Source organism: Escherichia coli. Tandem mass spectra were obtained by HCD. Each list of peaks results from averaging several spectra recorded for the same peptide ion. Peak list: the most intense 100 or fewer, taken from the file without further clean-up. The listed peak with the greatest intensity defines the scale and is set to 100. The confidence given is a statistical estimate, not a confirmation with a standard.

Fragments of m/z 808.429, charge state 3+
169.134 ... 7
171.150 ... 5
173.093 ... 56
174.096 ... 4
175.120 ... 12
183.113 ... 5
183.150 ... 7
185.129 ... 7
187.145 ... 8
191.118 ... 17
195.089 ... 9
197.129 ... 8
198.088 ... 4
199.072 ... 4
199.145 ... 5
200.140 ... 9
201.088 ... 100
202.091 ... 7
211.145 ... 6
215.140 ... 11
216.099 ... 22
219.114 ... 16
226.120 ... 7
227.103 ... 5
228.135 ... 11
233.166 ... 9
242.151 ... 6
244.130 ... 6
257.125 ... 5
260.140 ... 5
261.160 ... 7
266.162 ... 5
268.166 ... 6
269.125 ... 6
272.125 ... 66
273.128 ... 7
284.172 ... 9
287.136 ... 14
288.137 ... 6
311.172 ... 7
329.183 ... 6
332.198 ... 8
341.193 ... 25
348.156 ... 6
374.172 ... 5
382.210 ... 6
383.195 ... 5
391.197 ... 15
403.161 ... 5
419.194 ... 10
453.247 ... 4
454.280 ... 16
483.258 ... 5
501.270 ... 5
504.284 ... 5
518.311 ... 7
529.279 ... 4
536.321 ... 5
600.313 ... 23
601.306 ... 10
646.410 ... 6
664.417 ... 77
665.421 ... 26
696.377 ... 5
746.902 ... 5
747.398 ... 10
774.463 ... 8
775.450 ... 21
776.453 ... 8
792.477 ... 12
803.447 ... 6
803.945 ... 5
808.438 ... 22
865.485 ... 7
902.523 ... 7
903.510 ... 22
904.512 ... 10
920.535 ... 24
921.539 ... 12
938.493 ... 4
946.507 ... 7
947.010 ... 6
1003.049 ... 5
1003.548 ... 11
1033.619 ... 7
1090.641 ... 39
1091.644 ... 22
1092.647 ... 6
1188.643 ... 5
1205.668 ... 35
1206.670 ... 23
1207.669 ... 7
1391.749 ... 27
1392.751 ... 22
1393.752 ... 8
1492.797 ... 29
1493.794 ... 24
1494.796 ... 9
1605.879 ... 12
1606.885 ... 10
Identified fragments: y2 +HK at 284.17; y3 +G at 341.19; y4 +L at 454.28; y6 +PL at 664.42; y7 +Q at 792.48; y8 +Q at 920.54; y9 +I at 1033.62; y10 +G at 1090.64; y11 +D at 1205.67; y12 +W at 1391.75; y12 2+ at 696.38; y13 +T at 1492.80; y13 2+ at 746.90; y14 +L at 1605.88; y14 2+ at 803.45; y17 2+ +NTA at 946.51; y18 2+ +L at 1003.05; b2 +AE at 201.09; b3 +A at 272.13; b4 +F at 419.19; y2-H2O at 266.16; y7-NH3 at 775.45; y8-NH3 at 903.51; y11-NH3 at 1188.64; a2 at 173.09; a3 at 244.13; a4 at 391.20; precursor 3+ at 808.44; internal PL-CO at 183.15; internal AL at 185.13; internal LT-CO at 187.15; internal AF-CO at 191.12; internal GH at 195.09; internal LT-H2O at 197.13; internal NT-H2O at 198.09; internal LN-CO at 200.14; internal PL at 211.15; internal LT at 215.14; internal NT at 216.10; internal AF at 219.11; internal QP at 226.12; internal LN at 228.14; internal FL-CO at 233.17; internal IQ at 242.15; internal QQ at 257.13; internal TW-CO at 260.14; internal FL at 261.16; internal NTA-H2O at 269.13; internal NTA at 287.14; internal TW at 288.14; internal LNT-H2O at 311.17; internal LNT at 329.18; internal AFL at 332.20; internal EAF at 348.16; internal TWD at 403.16; internal PLLGH at 518.31; a2 isotope at 174.10; b2 isotope at 202.09; b3 isotope at 273.13; y6 isotope at 665.42; y7-NH3 isotope at 776.45; y14 2+ isotope at 803.95; y8-NH3 isotope at 904.51; y8 isotope at 921.54; y17 2+ isotope at 947.01; y18 2+ isotope at 1003.55; y10 isotope at 1091.64; y10 2nd isotope at 1092.65; y11 isotope at 1206.67; y11 2nd isotope at 1207.67; y12 isotope at 1392.75; y12 2nd isotope at 1393.75; y13 isotope at 1493.79; y13 2nd isotope at 1494.80; y14 isotope at 1606.89
Sequence: AEAFLNTALTWDGIQQPLLGHK
Estimated confidence: 99%
Lower-ranked matches: none found
Modifications: none
Matched intensity: 87%